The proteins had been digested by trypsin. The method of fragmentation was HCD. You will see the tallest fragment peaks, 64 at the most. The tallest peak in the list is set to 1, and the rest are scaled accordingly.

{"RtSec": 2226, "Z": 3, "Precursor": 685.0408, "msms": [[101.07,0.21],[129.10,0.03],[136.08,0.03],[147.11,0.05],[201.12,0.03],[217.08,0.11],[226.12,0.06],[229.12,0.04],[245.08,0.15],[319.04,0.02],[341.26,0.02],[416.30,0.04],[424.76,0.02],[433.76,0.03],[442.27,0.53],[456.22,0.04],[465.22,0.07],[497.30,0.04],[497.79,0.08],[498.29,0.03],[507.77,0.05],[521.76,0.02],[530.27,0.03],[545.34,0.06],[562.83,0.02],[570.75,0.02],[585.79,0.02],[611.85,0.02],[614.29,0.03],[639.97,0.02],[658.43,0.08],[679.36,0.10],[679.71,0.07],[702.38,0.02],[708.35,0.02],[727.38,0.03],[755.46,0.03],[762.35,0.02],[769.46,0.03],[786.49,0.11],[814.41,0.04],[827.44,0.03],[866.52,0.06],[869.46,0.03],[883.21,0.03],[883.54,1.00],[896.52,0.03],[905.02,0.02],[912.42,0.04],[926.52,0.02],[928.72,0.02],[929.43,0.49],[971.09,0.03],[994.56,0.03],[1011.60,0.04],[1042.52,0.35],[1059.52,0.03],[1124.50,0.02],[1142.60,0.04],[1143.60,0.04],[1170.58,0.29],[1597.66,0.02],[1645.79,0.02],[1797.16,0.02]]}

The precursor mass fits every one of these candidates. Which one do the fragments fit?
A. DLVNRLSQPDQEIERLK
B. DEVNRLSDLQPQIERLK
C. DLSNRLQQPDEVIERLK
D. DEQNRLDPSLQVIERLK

The answer is B, DEVNRLSDLQPQIERLK.

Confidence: very high
Assigned peaks:
883.54 y7
442.27 y7^2
929.43 b8
1042.52 b9
1170.58 b10
101.07 immonium Q
245.08 b2
786.49 y6
217.08 a2
679.36 prec-NH3^3
658.43 y5
497.79 y8-NH3^2
465.22 b8^2
545.34 y4
226.12 QP internal
866.52 y7-NH3
147.11 y1
814.41 b7
497.30 y8-H2O^2
456.22 b8-H2O^2
416.30 y3
1011.60 y8
912.42 b8-NH3
229.12 EV internal
433.76 y7-NH3^2
727.38 b6
994.56 y8-NH3
896.52 y15-NH3^2
201.12 LS internal
614.29 b5
769.46 y6-NH3
129.10 y1-H2O
521.76 b9^2
611.85 y10-NH3^2
585.79 b10^2
905.02 y15^2